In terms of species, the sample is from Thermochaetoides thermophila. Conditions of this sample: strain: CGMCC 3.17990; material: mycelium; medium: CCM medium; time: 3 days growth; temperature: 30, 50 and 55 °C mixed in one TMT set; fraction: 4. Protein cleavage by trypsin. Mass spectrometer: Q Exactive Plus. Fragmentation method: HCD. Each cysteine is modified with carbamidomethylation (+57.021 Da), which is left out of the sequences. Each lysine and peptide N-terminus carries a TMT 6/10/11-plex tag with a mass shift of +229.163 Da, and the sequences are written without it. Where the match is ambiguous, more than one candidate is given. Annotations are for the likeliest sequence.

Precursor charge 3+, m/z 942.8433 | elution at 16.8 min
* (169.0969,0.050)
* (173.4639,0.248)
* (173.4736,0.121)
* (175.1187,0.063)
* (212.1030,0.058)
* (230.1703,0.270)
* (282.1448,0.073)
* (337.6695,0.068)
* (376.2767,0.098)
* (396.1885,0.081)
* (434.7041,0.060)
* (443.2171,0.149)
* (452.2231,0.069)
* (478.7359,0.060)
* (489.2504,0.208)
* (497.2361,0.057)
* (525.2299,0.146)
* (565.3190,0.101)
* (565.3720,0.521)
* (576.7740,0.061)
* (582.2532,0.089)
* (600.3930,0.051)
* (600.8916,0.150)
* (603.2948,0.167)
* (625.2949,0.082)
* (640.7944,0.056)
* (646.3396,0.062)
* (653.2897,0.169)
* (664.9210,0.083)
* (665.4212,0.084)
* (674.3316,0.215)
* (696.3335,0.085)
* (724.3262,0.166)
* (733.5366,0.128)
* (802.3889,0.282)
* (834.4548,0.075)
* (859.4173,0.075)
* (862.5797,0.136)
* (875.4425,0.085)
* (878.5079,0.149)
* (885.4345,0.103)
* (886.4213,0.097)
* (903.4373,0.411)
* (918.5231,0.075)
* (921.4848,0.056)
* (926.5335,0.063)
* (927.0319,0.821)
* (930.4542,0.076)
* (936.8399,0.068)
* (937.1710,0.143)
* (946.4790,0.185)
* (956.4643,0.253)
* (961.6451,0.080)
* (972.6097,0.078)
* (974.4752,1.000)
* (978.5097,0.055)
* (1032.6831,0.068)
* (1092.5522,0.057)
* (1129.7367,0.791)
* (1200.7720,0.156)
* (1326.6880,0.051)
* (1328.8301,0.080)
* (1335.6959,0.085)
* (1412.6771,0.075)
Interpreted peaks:
| m/z | ion |
|---|---|
| 376.28 | y(1) |
| 733.54 | y(2) |
| 862.58 | y(3) |
| 961.65 | y(4) |
| 1032.68 | y(5) |
| 1129.74 | y(6) |
| 565.37 | y(6)++ |
| 1200.77 | y(7) |
| 600.89 | y(7)++ |
| 1328.83 | y(9) |
| 664.92 | y(9)++ |
| 878.51 | y(13)++ |
| 927.03 | y(14)++ |
| 489.25 | b(3) |
| 603.29 | b(4) |
| 674.33 | b(5) |
| 802.39 | b(6) |
| 903.44 | b(7) |
| 974.48 | b(8) |
| 918.52 | y(14)-NH3++ |
| 885.43 | b(7)-H2O |
| 956.46 | b(8)-H2O |
| 646.34 | a(5) |
| 875.44 | a(7) |
| 946.48 | a(8) |
| 936.84 | p-H2O+++ |
| 937.17 | p-NH3+++ |
| 169.10 | internal-AP |
| 282.14 | internal-PPS |
| 396.19 | internal-PPSN |
| 525.23 | internal-PPSNE |
| 582.25 | internal-PPSNEG |
| 230.17 | tag ion |
| 665.42 | y(9)++ iso1 |
ID: SGDNAQTAPPSNEGAAPAVEKK
P(correct): 0.99
Alternative assignments: none
Mods: only the fixed ones; Chemical formula: C112[13C]12H203N30[15N]3O41; Share of listed intensity explained: 74%; Bonds covered: 15 of 21; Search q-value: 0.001; Taxon: Chaetomium thermophilum